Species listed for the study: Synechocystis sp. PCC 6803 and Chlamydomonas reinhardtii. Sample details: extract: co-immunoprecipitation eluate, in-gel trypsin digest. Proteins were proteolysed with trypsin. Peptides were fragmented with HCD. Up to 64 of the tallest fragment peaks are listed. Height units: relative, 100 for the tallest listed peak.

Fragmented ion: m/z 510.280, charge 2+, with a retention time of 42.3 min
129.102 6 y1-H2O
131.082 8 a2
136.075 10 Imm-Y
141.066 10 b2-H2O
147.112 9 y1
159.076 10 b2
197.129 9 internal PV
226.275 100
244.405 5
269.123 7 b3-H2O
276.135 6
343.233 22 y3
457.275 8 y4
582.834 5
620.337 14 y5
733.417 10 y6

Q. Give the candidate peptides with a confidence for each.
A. GTQIYNPVK
Chance of being right: 99%
Competing matches: none